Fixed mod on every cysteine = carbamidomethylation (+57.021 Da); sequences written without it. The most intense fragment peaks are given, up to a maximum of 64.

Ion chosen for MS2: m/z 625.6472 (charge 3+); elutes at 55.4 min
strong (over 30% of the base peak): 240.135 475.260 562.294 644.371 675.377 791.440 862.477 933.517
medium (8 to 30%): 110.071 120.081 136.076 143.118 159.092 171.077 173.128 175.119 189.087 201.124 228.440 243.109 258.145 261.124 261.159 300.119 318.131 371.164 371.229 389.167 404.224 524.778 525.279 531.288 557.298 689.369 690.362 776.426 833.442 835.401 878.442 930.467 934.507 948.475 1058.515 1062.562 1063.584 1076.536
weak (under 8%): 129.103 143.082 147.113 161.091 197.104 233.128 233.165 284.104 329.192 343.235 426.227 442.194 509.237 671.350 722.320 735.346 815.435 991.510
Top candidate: GSLLWNQQDGTLSATQR
Assignment confidence: 0.99
Chemical formula: C79H127N25O28
Calculated monoisotopic mass: 1873.9282 Da
Source protein: ER membrane protein complex subunit 10 (Emc10, Q6AYH6)
Location: 72-88
Residues the ladder does not order: G1-L3, W5-N6, T15-Q16
Peak labels:
- 175.119: y1 +R
- 404.224: y3 +TQ
- 475.260: y4 +A
- 562.294: y5 +S
- 675.377: y6 +L
- 776.426: y7 +T
- 833.442: y8 +G
- 948.475: y9 +D
- 1076.536: y10 +Q
- 258.145: b3 +GSL
- 371.229: b4 +L
- 671.350: b6 +WN
- 329.192: y6-H2O 2+
- 815.435: y8-H2O
- 930.467: y9-H2O
- 1058.515: y10-H2O
- 240.135: b3-H2O
- 343.235: a4
- 173.128: int. SL-CO
- 201.124: int. SL
- 243.109: int. NQ
- 371.164: int. NQQ
- 159.092: immonium W

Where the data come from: Organism of origin: Rattus norvegicus. Sample details: material: decellularized polycaprolactone fiber reinforced biotube. Peptides were generated by digestion with trypsin. Recorded with HCD fragmentation (instrument: Orbitrap Fusion).